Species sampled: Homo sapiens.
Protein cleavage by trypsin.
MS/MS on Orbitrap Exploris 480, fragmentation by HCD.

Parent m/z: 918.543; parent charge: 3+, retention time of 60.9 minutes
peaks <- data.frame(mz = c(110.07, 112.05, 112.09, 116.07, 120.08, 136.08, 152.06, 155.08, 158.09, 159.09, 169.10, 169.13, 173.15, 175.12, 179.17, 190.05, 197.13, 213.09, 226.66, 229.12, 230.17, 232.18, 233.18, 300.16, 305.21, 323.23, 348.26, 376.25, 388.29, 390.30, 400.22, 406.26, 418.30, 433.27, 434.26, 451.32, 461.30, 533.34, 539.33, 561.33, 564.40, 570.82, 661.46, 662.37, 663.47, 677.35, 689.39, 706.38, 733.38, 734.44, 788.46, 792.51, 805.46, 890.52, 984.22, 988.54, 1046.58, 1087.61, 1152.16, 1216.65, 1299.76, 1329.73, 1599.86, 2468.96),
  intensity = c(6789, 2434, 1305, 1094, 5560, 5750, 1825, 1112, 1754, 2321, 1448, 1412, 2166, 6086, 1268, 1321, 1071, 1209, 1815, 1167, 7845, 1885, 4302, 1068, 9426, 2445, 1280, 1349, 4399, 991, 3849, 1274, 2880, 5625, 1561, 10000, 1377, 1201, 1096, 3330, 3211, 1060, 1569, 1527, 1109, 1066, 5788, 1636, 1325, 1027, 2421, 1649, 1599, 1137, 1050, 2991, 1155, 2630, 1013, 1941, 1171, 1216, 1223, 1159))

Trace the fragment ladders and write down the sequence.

Given a precursor m/z of 918.543 and a charge of 3+, the neutral mass equals 2752.607 Da.

y ladder, read from the C-terminal end, beginning with water plus a proton (19.018):
y1 451.32: +432.30 = K(+304.21)
y2 564.40: +113.08 = L/I
y3 663.47: +99.07 = V
y4 792.51: +129.04 = E
End of the y ladder to MH+: 1961.10 = a stretch of undetermined residues

For the b series, read from the N-terminus and start from a proton (1.007):
b1 433.27: +432.26 = Q with the terminal +304.21
b2 561.33: +128.06 = Q
b3 689.39: +128.06 = Q
b4 788.46: +99.07 = V
b6 988.54: +200.08 = a gap consistent with A + E, or C + P
b7 1087.61: +99.07 = V
b8 1216.65: +129.04 = E
b9 1329.73: +113.08 = L/I

Across the two ladders, b 1329.73 to the complement of y 792.51: 632.38 = a stretch of undetermined residues

The steps fix [TMTpro]-QQQV[200.08 Da]VEL[632.38 Da]EVLK[TMTpro], where a mass stands for residues that they leave open. Mass does not tell L from I, so L stands for either.

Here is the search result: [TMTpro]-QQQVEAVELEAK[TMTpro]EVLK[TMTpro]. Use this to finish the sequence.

EA accounts for the 200.08 gap (calc. 200.080).
EAK[TMTpro] accounts for the 632.38 gap (calc. 632.382).
Peptide mass: 2752.616 Da (calculated).

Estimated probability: 99%
Ion assignments: y1 (451.32), y2 (564.40), y3 (663.47), y4 (792.51), b1 (433.27), b2 (561.33), b3 (689.39), b4 (788.46), b6 (988.54), b7 (1087.61), b8 (1216.65), b9 (1329.73), b15++ (1152.16), a2 (533.34), int. VEA (300.16), intact tag (305.21)